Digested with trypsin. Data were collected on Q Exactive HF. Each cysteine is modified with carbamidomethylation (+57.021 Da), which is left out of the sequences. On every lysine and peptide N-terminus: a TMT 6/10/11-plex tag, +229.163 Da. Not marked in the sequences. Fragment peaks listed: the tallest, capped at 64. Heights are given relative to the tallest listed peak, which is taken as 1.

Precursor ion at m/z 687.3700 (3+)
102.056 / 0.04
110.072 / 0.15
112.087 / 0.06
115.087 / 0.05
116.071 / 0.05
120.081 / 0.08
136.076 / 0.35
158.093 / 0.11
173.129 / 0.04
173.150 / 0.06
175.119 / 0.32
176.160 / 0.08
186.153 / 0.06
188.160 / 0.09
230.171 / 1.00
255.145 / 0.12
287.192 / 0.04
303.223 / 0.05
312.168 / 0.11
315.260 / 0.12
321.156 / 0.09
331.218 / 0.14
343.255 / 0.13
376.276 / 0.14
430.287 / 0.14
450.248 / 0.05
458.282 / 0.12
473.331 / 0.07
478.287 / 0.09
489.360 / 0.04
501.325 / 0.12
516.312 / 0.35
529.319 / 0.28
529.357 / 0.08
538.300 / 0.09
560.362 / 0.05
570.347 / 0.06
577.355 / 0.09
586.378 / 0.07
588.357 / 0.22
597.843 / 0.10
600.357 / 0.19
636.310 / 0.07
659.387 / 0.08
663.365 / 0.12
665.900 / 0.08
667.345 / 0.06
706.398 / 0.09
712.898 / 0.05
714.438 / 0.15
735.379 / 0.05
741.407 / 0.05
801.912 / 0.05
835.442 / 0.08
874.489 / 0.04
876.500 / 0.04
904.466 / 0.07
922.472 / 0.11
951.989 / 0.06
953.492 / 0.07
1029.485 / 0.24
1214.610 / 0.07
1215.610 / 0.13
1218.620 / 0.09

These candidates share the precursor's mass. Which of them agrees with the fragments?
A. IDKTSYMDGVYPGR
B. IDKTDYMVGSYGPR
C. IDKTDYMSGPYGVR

Candidate B.

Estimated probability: 0.99
Assignments:
mz,ion
230.171,intact tag
516.312,b5 2+
136.076,immonium Y
175.119,y1
1029.485,y9
430.287,a2
343.255,b1
255.145,y2-NH3
458.282,b2
315.260,a1
663.365,b7 2+
158.093,y1-NH3
312.168,y3-NH3
597.843,b6 2+
636.310,y6
112.087,immonium R-NH3
801.912,y12 2+
735.379,y7
741.407,b9 2+
712.898,b8 2+